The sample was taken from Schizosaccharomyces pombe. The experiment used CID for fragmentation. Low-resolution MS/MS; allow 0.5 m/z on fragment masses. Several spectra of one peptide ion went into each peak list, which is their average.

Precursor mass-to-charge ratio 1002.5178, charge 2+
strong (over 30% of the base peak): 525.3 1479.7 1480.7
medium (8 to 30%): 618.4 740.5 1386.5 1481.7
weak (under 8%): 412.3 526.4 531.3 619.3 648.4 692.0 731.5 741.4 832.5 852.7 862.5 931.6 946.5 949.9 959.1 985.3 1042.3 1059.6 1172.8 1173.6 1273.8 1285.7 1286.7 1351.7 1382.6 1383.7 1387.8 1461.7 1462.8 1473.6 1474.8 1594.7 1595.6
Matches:
1. LPAQDPPPEQVTLSPESAK [0.99]
Modified residues: none
Chemical formula: C88H142N22O31
Monoisotopic mass: 2003.0211 Da
Intensity explained: 83%
Protein: Heat shock protein 104 (hsp104, O94641)
Matched peaks:
y5: 531.3
y6 +S: 618.4
y7 +L: 731.5
y8 +T: 832.5
y9 +V: 931.6
y10 +Q: 1059.6
y12 +PE: 1285.7
y13 +P: 1382.6
y13(2+): 692.0
y14 +P: 1479.7
y14(2+): 740.5
y15 +D: 1594.7
b5: 525.3
b11: 1172.8
b12 +T: 1273.8
b13 +L: 1386.5
b14 +S: 1473.6
y14-18: 1461.7
b5 M+1: 526.4
y6 M+1: 619.3
y12 M+1: 1286.7
y13 M+1: 1383.7
y14 M+1: 1480.7
y15 M+1: 1595.6